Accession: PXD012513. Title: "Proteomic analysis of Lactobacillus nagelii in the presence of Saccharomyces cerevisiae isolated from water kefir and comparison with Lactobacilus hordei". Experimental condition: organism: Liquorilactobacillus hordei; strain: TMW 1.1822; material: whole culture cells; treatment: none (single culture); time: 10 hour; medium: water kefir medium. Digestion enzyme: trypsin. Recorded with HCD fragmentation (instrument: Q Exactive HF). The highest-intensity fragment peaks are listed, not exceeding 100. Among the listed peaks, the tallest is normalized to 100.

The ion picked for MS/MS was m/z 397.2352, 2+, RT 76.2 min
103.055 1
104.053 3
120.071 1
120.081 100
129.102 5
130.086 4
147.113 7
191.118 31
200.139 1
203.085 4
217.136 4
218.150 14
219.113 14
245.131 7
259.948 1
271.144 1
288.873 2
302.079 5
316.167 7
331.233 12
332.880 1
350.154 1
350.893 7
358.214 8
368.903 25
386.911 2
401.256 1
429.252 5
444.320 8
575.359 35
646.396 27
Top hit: FAMLLAK [very high, 99%]
Elemental formula: C38H64N8O8S
Calculated monoisotopic mass: 792.4568 Da
Error: -1.2 ppm
Cleavages seen: 6 of 6
From protein: Aspartate--tRNA ligase (aspS, A0A3S6QUK1)
Measured neutral mass: 792.456 Da
Assigned peaks: 104.053 imm. M, 120.081 imm. F, 129.102 y1-H2O, 130.086 y1-NH3, 147.113 y1, 191.118 a2, 200.139 y2-H2O, 203.085 internal-AM, 217.136 internal-ML-CO, 218.150 y2, 219.113 b2, 245.131 internal-ML, 316.167 internal-AML, 331.233 y3, 350.154 b3, 358.214 internal-MLL, 429.252 internal-AMLL, 444.320 y4, 575.359 y5, 646.396 y6